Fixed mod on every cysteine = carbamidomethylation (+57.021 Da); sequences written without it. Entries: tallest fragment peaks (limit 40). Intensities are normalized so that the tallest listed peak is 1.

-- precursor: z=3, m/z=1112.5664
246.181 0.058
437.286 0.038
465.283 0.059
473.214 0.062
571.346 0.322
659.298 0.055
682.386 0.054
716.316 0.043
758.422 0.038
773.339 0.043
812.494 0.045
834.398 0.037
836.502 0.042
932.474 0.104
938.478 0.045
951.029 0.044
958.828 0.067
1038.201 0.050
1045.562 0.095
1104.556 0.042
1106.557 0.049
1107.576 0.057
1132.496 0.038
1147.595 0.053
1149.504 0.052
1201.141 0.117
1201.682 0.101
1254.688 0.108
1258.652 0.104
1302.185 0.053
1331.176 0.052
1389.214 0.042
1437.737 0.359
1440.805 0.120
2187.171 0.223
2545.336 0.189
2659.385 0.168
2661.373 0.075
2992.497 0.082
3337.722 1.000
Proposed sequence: FGGGPGGFGGPGGFPGGGIHEVSVNQSLLQPLDVK [90%]
Modified residues: none
Elemental formula: C151H227N41O45
Share of listed intensity explained: 38%
Bond coverage: 10 of 34
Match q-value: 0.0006
Source protein: Keratin, type II cytoskeletal 2 epidermal (Krt2, Q3TTY5)
Position in protein: 153-187
Protein's organism: Mus musculus
Precursor neutral mass: 3334.677 Da
Order not shown by the fragments: F1-G6, G7-F8, P11-F14, G16-H20, E21-V22, S23-L28, L29-Q30, P31-D33, V34-K35
Fragment matches:
- 246.18: y(2)
- 571.35: y(5)
- 812.49: y(7)
- 1440.81: y(13)
- 1045.56: y(20)^2
- 2187.17: y(21)
- 2545.34: y(25)
- 2659.39: y(27)
- 473.21: b(6)
- 1149.50: b(14)
- 834.40: b(20)^2
- 682.39: y(6)-17
- 951.03: y(17)-18^2
- 659.30: b(8)-18
- 716.32: b(9)-18
- 773.34: b(10)-18
- 1106.56: parent-18^3

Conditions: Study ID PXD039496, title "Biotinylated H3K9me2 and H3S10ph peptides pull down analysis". The biological source of the sample is Mus musculus. Mouse spermatogonial stem cells were differentiated in vitro for 48 h by co-culture with testicular somatic cells, and lysates were used for pull-down with biotinylated histone H3 peptides. Unmodified H3, H3K9me2 and H3S10ph peptide baits (three replicates each) were compared to identify modification-specific binding proteins. Experimental condition: strain: EGFP-SSC cell line; material: spermatogonial stem cell lysate; treatment: H3S10ph peptide bait; time: 48 h differentiation co-culture; extract: biotin-streptavidin peptide pull-down, on-bead digest. For digestion, trypsin was used. The instrument was Orbitrap Fusion Lumos. These are deconvoluted peaks, so an ion of higher charge, the precursor included, can appear at its 1+ m/z.